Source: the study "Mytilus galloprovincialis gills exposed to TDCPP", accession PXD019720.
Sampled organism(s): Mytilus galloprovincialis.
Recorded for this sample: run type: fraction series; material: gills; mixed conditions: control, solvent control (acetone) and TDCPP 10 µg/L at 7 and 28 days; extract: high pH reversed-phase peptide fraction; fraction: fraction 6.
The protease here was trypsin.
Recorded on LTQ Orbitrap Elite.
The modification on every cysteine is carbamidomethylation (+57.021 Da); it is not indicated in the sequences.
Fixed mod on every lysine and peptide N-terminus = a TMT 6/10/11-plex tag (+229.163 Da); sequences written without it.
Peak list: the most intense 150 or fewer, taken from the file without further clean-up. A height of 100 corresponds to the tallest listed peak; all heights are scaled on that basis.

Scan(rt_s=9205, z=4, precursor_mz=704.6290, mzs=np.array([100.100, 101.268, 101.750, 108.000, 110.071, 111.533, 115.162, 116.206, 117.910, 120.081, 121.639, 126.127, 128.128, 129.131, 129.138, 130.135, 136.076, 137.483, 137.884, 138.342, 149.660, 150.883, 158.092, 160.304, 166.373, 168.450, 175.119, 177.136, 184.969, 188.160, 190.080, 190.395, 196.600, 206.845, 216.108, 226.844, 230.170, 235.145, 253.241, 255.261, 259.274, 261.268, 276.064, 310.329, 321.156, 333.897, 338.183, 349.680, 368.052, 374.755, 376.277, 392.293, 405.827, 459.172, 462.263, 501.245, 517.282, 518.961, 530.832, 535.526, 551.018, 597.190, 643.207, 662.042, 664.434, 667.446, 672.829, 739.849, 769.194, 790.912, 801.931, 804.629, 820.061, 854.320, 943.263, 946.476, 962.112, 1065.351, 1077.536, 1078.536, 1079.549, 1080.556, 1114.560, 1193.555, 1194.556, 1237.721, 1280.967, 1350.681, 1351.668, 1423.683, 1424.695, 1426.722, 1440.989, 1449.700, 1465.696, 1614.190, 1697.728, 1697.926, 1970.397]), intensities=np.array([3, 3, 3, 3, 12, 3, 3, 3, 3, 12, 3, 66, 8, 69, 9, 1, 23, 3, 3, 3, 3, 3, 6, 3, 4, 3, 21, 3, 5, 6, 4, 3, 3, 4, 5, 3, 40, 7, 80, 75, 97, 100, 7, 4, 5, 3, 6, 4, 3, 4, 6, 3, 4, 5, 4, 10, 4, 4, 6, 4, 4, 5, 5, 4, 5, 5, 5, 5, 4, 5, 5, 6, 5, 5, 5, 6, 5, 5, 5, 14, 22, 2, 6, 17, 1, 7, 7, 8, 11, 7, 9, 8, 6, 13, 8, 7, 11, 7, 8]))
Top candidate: KYVICDLDDFTKEYYR
Match confidence: 90%
Modified residues: only the fixed ones
Cleavages seen: 7 of 15
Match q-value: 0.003
Residues whose order the peaks leave open: K1-D6, F10-E13
Assigned peaks: 175.12 y1 | 338.18 y2 | 501.25 y3 | 1350.68 y8 | 1465.70 y9 | 1237.72 b6 | 790.91 b9 2+ | 158.09 y1-NH3 | 321.16 y2-NH3 | 120.08 F immonium | 136.08 Y immonium | 230.17 whole tag | 126.13 tag reporter | 128.13 tag reporter | 129.13 tag reporter | 129.14 tag reporter | 130.14 tag reporter